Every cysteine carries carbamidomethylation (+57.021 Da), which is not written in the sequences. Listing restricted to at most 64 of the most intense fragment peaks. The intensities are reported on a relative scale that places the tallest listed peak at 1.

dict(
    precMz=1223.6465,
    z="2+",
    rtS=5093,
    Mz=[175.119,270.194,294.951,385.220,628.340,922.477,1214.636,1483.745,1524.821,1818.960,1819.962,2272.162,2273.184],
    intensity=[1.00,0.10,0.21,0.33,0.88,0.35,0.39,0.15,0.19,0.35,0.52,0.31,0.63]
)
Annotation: y(1) +R at 175.12; y(8) at 922.48; y(13) at 1483.75; y(16) +VVH at 1818.96; b(2) +LR at 270.19; b(3) +D at 385.22; b(5) +KD at 628.34; b(13) at 1524.82; b(20) at 2272.16; prec-H2O++ at 1214.64; y(16) M+1 at 1819.96; b(20) M+1 at 2273.18
Call: LRDKDVVHTLFAEIGPFFADR
P(correct): 0.90
Other possibilities: none close
Precursor mass error: -0.8 ppm | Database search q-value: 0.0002 | From protein: Large ribosomal subunit protein bL17 (rplQ, P9WHD3) | Location: 70-90 | Species: Mycobacterium tuberculosis

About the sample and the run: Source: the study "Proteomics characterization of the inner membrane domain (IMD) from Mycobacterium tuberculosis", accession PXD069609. Sample origin: Mycobacterium tuberculosis TBR27. Experimental condition: material: inner membrane domain fraction; medium: Middlebrook 7H9 with OADC. The enzyme used for digestion was trypsin. Instrument used: Q Exactive.